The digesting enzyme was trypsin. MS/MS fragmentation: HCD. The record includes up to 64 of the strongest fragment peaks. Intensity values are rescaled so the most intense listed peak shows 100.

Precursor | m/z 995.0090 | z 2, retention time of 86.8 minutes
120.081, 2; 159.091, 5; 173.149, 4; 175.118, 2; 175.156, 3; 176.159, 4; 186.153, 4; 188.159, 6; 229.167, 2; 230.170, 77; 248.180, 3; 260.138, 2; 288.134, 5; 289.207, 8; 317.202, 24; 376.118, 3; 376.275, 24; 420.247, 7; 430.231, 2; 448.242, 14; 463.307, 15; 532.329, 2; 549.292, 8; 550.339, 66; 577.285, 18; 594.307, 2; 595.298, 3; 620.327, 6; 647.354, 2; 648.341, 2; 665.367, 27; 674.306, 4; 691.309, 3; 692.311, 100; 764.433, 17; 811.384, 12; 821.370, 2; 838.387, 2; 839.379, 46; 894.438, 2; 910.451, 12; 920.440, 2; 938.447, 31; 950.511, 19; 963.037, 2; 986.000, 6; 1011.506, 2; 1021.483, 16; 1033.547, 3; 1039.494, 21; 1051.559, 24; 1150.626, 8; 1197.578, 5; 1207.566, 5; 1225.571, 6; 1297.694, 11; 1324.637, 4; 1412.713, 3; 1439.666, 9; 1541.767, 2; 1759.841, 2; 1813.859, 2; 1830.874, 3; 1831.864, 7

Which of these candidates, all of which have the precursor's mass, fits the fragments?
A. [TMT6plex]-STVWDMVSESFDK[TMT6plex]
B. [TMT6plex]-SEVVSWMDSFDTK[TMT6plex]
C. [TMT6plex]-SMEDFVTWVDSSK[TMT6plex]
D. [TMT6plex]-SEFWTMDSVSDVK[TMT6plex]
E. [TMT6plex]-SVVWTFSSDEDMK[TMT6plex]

Choice C, [TMT6plex]-SMEDFVTWVDSSK[TMT6plex].

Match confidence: confident, 99%
Ion assignments: 376.275: y1 +K[TMT6plex], 463.307: y2 +S, 550.339: y3 +S, 665.367: y4 +D, 764.433: y5 +V, 950.511: y6 +W, 1051.559: y7 +T, 1150.626: y8 +V, 1297.694: y9 +F, 1412.713: y10 +D, 1541.767: y11 +E, 317.202: b1 +[TMT6plex]-S, 448.242: b2 +M, 577.285: b3 +E, 692.311: b4 +D, 839.379: b5 +F, 938.447: b6 +V, 1039.494: b7 +T, 1225.571: b8 +W, 1324.637: b9 +V, 1439.666: b10 +D, 532.329: y3-H2O, 647.354: y4-H2O, 648.341: y4-NH3, 1033.547: y7-H2O, 430.231: b2-H2O, 674.306: b4-H2O, 821.370: b5-H2O, 920.440: b6-H2O, 1021.483: b7-H2O, 1207.566: b8-H2O, 289.207: a1, 420.247: a2, 549.292: a3, 811.384: a5, 910.451: a6, 1011.506: a7, 1197.578: a8, 986.000: p-H2O^2, 260.138: int TW-CO, 288.134: int TW, 376.118: int MED, 120.081: F immonium, 159.091: W immonium, 230.170: tag ion